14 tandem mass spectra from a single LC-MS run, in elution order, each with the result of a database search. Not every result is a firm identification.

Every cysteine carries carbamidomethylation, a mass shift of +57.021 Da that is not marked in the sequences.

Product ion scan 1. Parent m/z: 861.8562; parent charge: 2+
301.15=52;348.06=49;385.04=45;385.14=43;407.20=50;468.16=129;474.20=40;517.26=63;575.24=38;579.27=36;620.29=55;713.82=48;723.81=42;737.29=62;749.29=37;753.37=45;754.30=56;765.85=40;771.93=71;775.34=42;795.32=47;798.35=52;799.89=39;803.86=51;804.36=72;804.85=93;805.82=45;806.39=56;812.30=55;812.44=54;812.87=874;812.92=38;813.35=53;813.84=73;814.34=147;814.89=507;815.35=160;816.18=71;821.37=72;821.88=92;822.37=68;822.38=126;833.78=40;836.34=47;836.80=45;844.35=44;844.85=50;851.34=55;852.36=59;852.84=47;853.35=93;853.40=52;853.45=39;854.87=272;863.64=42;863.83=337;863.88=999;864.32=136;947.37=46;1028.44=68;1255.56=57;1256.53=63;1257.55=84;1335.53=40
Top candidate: SRGS(+79.97)PSSYNSSSSSPR (35%); S(+79.97)RGSPSSYNSSSSSPR (15%); something else (50%)
Ion assignments (best match): 620.29 y6, 821.37 y8, 1255.56 y12, 468.16 b4, 804.36 b8-H3PO4, 812.87 p-H3PO4^2+, 852.84 p-H2O^2+, 853.35 p-NH3^2+

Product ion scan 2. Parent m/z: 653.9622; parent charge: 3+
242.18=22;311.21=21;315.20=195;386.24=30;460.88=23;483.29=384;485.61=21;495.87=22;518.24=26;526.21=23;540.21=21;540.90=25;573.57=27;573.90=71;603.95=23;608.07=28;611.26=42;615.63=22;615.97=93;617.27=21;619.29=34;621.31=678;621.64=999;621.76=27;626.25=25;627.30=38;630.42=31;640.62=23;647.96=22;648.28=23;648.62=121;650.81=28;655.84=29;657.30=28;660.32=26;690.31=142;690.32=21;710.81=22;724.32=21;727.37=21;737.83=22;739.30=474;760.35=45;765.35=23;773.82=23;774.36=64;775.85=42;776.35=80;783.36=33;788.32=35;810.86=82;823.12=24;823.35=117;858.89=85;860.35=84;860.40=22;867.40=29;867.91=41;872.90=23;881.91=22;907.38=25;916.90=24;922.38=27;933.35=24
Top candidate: KLS(+79.97)HDAESEREDPAPAK (90%); KLSHDAES(+79.97)EREDPAPAK (5%)
Ion assignments (best match): 315.20 y3, 386.24 y4, 483.29 y5, 727.37 y7, 776.35 y14^2+, 573.57 y15^3+, 611.26 y16^3+, 242.18 b2, 617.27 b10^2+, 739.30 b12^2+, 823.35 b14^2+, 907.38 b16^2+, 810.86 y15-H3PO4^2+, 867.40 y16-H3PO4^2+, 311.21 b3-H3PO4, 690.31 b12-H3PO4^2+, 774.36 b14-H3PO4^2+, 621.31 p-H3PO4^3+, 647.96 p-H2O^3+, 648.28 p-NH3^3+, 621.64 p-H3PO4^3+ isotope

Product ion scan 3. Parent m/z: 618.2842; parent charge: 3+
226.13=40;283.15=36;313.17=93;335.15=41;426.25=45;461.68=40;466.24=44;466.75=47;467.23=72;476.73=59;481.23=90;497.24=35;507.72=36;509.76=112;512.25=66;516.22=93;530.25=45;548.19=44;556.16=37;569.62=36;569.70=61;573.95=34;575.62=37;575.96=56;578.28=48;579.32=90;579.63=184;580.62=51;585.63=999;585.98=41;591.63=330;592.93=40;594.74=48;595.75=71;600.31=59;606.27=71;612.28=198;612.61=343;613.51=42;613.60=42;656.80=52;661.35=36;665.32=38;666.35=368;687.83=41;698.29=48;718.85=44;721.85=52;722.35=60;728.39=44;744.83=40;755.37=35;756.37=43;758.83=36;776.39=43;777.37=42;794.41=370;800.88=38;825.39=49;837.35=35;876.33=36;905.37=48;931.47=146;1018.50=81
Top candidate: RSS(+79.97)LSSHSHQSQIYR (60%); RS(+79.97)SLSSHSHQSQIYR (30%)
Ion assignments (best match): 579.32 y4, 666.35 y5, 794.41 y6, 931.47 y7, 466.24 y7^2+, 1018.50 y8, 509.76 y8^2+, 578.28 y9^2+, 665.32 y11^2+, 721.85 y12^2+, 698.29 b6, 461.68 b8^2+, 776.39 y6-H2O, 777.37 y6-NH3, 656.80 y11-NH3^2+, 756.37 y13-H3PO4^2+, 226.13 b2-H2O, 313.17 b3-H3PO4, 426.25 b4-H3PO4, 600.31 b6-H3PO4, 481.23 b9-H3PO4^2+, 585.63 p-H3PO4^3+, 612.28 p-H2O^3+, 612.61 p-NH3^3+, 722.35 y12^2+ isotope

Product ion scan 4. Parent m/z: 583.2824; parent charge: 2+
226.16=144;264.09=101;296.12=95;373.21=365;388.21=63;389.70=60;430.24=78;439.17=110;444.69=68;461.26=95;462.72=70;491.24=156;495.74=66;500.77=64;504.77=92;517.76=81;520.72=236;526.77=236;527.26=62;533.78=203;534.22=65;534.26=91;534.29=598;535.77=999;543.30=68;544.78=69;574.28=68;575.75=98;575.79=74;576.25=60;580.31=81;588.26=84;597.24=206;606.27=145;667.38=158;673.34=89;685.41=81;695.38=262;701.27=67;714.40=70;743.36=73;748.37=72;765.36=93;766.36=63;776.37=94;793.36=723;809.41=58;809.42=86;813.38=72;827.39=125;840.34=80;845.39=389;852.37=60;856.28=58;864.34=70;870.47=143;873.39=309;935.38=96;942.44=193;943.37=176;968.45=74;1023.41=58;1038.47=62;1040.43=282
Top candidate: SVSRS(+79.97)PVPEK (75%); SVS(+79.97)RSPVPEK (5%); S(+79.97)VSRSPVPEK (5%)
Ion assignments (best match): 373.21 y3, 430.24 b4, 597.24 b5, 793.36 b7, 695.38 b7-H3PO4, 873.39 b8-NH3, 765.36 a7, 534.29 p-H3PO4^2+, 574.28 p-H2O^2+

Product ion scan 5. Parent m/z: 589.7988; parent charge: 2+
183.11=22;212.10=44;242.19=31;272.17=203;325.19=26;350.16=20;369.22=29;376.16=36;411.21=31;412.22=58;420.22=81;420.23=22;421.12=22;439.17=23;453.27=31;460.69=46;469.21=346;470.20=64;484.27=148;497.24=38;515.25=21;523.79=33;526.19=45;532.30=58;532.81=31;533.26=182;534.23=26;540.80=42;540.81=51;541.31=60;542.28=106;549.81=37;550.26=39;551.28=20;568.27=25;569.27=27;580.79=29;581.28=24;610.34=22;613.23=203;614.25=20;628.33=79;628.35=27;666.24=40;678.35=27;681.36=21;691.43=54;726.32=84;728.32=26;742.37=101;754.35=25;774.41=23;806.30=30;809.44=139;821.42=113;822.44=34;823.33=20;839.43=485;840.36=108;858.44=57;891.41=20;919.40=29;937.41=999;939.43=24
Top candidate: IKPNLSSS(+79.97)PR (98%)
Ion assignments: 272.17 y2, 439.17 y3, 613.23 y5, 726.32 y6, 840.36 y7, 937.41 y8, 469.21 y8^2+, 533.26 y9^2+, 242.19 b2, 742.37 y7-H3PO4, 823.33 y7-NH3, 839.43 y8-H3PO4, 919.40 y8-H2O, 420.22 y8-H3PO4^2+, 460.69 y8-NH3^2+, 484.27 y9-H3PO4^2+, 809.44 b8-H3PO4, 540.81 p-H3PO4^2+, 581.28 p-NH3^2+, 212.10 internal PN, 325.19 internal PNL, 412.22 internal PNLS, 666.24 internal PNLSSS(+79.97)

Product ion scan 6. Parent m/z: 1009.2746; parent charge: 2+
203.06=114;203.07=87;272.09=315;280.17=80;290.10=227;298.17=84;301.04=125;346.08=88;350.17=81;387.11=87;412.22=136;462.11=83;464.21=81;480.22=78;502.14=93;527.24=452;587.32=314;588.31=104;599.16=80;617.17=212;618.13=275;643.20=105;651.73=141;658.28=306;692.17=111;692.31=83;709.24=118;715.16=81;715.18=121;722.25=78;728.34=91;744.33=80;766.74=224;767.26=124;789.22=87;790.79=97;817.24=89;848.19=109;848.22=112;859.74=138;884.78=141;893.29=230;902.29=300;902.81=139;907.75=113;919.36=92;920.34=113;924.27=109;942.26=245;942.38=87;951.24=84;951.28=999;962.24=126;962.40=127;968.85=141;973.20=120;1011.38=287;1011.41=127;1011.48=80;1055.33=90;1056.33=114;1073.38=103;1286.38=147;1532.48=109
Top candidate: SPLNDMS(+79.97)DDDDDDDSS(+79.97)D (95%)
Ion assignments: 301.04 y2, 618.13 y5, 848.19 y7, 298.17 b3, 412.22 b4, 527.24 b5, 658.28 b6, 1055.33 b9, 203.06 y2-H3PO4, 290.10 y3-H3PO4, 280.17 b3-H2O, 1532.48 b14-H3PO4, 346.08 internal DDD, 1056.33 b9 isotope

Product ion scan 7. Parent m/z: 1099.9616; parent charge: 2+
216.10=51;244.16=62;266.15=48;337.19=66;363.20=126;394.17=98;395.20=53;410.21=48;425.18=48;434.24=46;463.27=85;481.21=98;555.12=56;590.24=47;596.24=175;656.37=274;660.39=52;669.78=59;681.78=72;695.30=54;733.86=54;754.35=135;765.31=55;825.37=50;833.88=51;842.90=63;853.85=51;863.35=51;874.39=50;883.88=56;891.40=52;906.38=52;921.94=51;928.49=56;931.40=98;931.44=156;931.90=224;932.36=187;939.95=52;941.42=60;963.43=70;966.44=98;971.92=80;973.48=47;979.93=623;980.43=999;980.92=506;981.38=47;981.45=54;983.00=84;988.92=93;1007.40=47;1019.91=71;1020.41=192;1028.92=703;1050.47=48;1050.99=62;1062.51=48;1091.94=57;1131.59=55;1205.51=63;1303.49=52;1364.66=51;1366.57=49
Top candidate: AAPPPPALT(+79.97)PDS(+79.97)QTVDSSCK (60%); AAPPPPALT(+79.97)PDSQT(+79.97)VDSSCK (30%)
Ion assignments (best match): 394.17 y3, 481.21 y4, 596.24 y5, 695.30 y6, 1303.49 y11, 1028.92 y18^2+, 337.19 b4, 434.24 b5, 906.38 y8-H2O, 1205.51 y11-H3PO4, 931.40 y17-H3PO4^2+, 979.93 y18-H3PO4^2+, 1019.91 y18-H2O^2+, 1020.41 y18-NH3^2+, 266.15 internal APP, 363.20 internal APPP, 980.43 y18-H3PO4^2+ isotope

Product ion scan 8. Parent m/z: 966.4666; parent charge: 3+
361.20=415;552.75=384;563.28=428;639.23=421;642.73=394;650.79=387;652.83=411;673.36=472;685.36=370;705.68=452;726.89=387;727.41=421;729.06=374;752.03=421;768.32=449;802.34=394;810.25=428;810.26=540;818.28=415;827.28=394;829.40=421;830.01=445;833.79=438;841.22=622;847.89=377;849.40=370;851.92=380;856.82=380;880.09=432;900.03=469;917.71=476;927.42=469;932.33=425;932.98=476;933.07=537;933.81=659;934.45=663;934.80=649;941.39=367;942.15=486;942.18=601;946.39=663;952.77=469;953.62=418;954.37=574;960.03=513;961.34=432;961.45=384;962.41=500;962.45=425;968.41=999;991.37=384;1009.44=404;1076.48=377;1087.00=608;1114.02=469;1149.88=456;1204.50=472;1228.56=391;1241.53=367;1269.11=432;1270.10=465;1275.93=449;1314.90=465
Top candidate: SSSPALKPKPNPPSPENTASS(+79.97)APVDWR (25%); SSSPALKPKPNPPSPENTAS(+79.97)SAPVDWR (15%); AAPRTFLRPSPEDEAIYGPNT(+79.97)KMVR with an M+1 precursor (5%); something else (55%)
Ion assignments (best match): 361.20 y2, 1114.02 y20^2+, 1270.10 y23^2+, 1269.11 b25^2+, 933.81 p-H3PO4^3+

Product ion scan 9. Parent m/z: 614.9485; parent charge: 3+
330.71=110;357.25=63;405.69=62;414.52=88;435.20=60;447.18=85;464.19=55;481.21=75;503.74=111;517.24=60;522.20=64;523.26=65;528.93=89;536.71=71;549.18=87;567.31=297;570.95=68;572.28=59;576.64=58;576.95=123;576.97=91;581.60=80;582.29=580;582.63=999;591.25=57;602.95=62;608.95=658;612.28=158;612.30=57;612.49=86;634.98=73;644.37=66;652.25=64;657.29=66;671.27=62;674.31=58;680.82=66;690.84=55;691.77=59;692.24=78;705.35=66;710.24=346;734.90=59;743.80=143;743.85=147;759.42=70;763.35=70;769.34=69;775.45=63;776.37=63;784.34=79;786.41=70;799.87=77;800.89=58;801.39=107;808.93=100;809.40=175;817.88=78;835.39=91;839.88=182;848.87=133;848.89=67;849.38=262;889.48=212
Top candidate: EEQRS(+79.97)PFNDRFPLK (90%)
Ion assignments: 357.25 y3, 330.71 y5^2+, 775.45 y6, 889.48 y7, 567.31 y9^2+, 528.93 y12^3+, 710.24 b5, 743.80 b11^2+, 848.89 b13^2+, 612.28 b5-H3PO4, 692.24 b5-H2O, 799.87 b13-H3PO4^2+, 839.88 b13-H2O^2+, 582.29 p-H3PO4^3+, 608.95 p-H2O^3+, 582.63 p-H3PO4^3+ isotope

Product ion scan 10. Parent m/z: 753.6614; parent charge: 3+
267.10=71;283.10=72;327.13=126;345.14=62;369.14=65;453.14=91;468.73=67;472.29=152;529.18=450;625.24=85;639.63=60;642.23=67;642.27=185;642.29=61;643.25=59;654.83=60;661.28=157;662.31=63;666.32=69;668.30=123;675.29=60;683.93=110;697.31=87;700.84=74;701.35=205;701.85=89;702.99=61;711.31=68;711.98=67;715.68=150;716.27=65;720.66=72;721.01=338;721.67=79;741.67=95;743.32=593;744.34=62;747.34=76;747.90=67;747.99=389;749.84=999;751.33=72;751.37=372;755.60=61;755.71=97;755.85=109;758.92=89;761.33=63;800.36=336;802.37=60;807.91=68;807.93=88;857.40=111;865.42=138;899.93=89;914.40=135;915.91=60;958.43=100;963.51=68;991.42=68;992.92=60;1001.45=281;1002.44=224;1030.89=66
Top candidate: EQSSDLTPS(+79.97)GDVS(+79.97)PVKPLSR (90%)
Ion assignments: 472.29 y4, 963.51 y8, 749.84 y13^2+, 800.36 y14^2+, 914.40 y16^2+, 1001.45 y18^2+, 345.14 b3, 761.33 b7, 700.84 y13-H3PO4^2+, 751.37 y14-H3PO4^2+, 807.91 y15-H3PO4^2+, 865.42 y16-H3PO4^2+, 992.92 y18-NH3^2+, 327.13 b3-H2O, 529.18 b5-H2O, 642.27 b6-H2O, 643.25 b6-NH3, 743.32 b7-H2O, 721.01 p-H3PO4^3+, 747.99 p-NH3^3+

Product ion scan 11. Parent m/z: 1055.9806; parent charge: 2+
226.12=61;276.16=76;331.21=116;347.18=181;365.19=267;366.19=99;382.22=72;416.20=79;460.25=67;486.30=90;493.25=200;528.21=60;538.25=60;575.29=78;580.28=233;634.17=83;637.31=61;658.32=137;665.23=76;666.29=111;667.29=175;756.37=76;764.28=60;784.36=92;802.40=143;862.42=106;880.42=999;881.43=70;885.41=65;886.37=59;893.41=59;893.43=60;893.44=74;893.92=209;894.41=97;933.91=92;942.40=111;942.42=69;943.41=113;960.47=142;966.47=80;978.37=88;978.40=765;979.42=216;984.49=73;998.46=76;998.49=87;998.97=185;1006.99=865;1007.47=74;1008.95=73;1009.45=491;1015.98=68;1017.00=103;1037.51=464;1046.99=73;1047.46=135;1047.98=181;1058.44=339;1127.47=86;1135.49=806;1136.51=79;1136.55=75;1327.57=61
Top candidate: NLHQSGFSLS(+79.97)GTQVDEGVR (95%)
Ion assignments: 331.21 y3, 460.25 y4, 575.29 y5, 802.40 y7, 960.47 y9, 1127.47 y10, 1327.57 y12, 942.42 y17^2+, 998.97 y18^2+, 365.19 b3, 493.25 b4, 580.28 b5, 637.31 b6, 784.36 b7, 984.49 b9, 893.43 y17-H3PO4^2+, 933.91 y17-NH3^2+, 347.18 b3-H2O, 966.47 b9-H2O, 756.37 a7, 1006.99 p-H3PO4^2+, 1046.99 p-H2O^2+, 1047.46 p-NH3^2+

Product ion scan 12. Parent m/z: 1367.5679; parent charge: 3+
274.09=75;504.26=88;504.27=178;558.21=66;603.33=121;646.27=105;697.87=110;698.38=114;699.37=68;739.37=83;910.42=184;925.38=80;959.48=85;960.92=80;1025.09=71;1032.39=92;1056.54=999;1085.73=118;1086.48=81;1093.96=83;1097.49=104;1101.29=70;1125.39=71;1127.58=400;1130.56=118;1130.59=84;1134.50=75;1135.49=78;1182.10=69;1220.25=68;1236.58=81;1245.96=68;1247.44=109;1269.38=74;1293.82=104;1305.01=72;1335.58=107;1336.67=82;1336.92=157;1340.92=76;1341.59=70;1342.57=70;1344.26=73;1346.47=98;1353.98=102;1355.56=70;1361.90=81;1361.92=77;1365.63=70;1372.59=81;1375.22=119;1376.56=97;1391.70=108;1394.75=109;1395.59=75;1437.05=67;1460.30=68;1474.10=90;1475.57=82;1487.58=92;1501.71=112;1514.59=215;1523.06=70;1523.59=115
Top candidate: LDDDS(+79.97)DDDEESKEGQESSSSAANTNPAVAPPCVVVEEK (10%); LDDDSDDDEES(+79.97)KEGQESSSSAANTNPAVAPPCVVVEEK (10%); LDDDSDDDEESKEGQES(+79.97)SSSAANTNPAVAPPCVVVEEK (10%); LDDDSDDDEESKEGQESS(+79.97)SSAANTNPAVAPPCVVVEEK (10%); something else (60%)
Ion assignments (best match): 504.27 y4, 603.33 y5, 959.48 y8, 1056.54 y9, 1127.58 y10, 1394.75 y13, 697.87 y13^2+, 1353.98 b25^2+, 1487.58 b28^2+, 1523.06 b29^2+, 1346.47 b12-H3PO4, 1305.01 b25-H3PO4^2+, 1474.10 b29-H3PO4^2+, 1514.59 b29-NH3^2+, 1361.90 p-NH3^3+

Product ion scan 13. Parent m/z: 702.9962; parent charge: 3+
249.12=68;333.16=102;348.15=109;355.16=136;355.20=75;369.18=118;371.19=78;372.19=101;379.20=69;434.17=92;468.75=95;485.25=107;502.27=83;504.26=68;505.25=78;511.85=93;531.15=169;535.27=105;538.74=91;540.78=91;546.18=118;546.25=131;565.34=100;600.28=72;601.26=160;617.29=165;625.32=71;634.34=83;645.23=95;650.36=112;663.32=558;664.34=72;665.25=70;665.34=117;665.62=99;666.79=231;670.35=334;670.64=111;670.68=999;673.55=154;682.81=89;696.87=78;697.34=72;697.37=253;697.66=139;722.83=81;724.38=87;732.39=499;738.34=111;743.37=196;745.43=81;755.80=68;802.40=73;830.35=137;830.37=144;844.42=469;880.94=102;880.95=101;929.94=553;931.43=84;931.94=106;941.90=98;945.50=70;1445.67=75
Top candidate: TFS(+79.97)DLAAQLHVTPGSAQQR (90%)
Ion assignments: 502.27 y4, 743.37 y7, 372.19 y7^2+, 844.42 y8, 540.78 y10^2+, 696.87 y13^2+, 732.39 y14^2+, 929.94 y17^2+, 249.12 b2, 531.15 b4, 682.81 b12^2+, 485.25 y4-NH3, 880.95 y17-H3PO4^2+, 546.25 b5-H3PO4, 617.29 b6-H3PO4, 722.83 b13-NH3^2+, 830.37 b16-NH3^2+, 670.35 p-H3PO4^3+, 355.20 internal VTPG

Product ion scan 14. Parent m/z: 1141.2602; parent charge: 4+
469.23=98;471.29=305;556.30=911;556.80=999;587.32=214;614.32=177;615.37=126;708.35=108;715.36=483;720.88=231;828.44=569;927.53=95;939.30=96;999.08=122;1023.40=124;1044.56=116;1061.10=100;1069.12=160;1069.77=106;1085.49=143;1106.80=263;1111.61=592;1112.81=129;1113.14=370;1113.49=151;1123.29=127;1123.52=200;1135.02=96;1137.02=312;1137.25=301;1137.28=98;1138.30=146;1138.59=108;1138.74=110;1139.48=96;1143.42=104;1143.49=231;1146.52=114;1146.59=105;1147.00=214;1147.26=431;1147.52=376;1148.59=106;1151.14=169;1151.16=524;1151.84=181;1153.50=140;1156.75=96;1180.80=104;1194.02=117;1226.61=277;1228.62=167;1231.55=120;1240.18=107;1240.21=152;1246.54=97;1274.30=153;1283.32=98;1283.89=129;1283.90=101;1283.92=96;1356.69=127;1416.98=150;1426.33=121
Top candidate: GQEPNDTNQYLKPPSRPS(+79.97)PDSSESDWETLDPSVLEDPNLK (20%); GQEPNDTNQY(+79.97)LKPPSRPSPDSSESDWETLDPSVLEDPNLK (10%); GQEPNDTNQYLKPPS(+79.97)RPSPDSSESDWETLDPSVLEDPNLK (5%); something else (65%)
Ion assignments (best match): 471.29 y4, 715.36 y6, 828.44 y7, 927.53 y8, 1111.61 y10, 556.30 y10^2+, 1226.61 y11, 720.88 y13^2+, 1112.81 b29^3+, 1151.16 b30^3+, 1085.49 b19-NH3^2+, 1137.02 p-NH3^4+, 556.80 y10^2+ isotope, 1113.14 b29^3+ isotope

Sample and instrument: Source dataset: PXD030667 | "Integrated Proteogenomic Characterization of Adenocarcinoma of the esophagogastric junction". The sample was prepared from Homo sapiens. The digest was prepared with trypsin. Instrument: autoflex.